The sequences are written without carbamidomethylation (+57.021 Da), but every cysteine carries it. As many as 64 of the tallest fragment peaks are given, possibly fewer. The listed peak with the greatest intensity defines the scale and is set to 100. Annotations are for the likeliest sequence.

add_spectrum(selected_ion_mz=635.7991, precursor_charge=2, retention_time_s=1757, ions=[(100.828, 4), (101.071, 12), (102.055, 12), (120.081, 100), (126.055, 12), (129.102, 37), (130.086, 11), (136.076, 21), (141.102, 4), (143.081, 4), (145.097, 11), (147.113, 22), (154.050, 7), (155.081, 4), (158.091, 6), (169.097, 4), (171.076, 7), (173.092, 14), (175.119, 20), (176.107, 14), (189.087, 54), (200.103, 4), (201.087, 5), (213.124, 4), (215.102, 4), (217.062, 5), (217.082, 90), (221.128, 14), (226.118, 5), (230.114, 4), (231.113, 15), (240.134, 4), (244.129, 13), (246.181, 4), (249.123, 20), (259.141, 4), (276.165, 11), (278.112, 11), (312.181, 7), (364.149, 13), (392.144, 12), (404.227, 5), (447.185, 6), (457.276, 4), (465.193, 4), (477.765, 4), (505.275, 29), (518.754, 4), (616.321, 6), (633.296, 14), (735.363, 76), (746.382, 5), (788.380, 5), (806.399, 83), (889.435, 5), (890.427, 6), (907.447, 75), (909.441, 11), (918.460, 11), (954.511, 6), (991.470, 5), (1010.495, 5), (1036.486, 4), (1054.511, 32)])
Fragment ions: 175.119 -> y1 | 276.165 -> y2 | 404.227 -> y3 | 505.275 -> y4 | 735.363 -> y6 | 806.399 -> y7 | 907.447 -> y8 | 1054.511 -> y9 | 217.082 -> b2 | 364.149 -> b3 | 465.193 -> b4 | 158.091 -> y1-NH3 | 259.141 -> y2-NH3 | 788.380 -> y7-H2O | 889.435 -> y8-H2O | 890.427 -> y8-NH3 | 518.754 -> y9-H2O^2 | 447.185 -> b4-H2O | 189.087 -> a2 | 145.097 -> TA-CO internal | 155.081 -> TA-H2O internal | 173.092 -> TA internal | 221.128 -> FT-CO internal | 230.114 -> TQ internal | 231.113 -> FT-H2O internal | 249.123 -> FT internal | 101.071 -> immonium Q | 102.055 -> immonium E | 120.081 -> immonium F
Candidate: SEFTATETQTR (99%)
Error: -0.0 ppm
Intensity explained: 71%
From protein: BAP29/BAP31 transmembrane domain-containing protein (D9Q98_005992, A0A9D4Z0X8)
Residues: 140-150
Observed mass: 1269.584 Da

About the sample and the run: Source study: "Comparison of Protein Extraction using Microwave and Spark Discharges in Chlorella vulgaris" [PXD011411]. The sample derives from Chlorella vulgaris. Sample details: material: whole cells; treatment: spark discharge; extract: pellet; time: directly processed. The sample was digested using trypsin. Mass spectrometer Q Exactive, fragmentation HCD.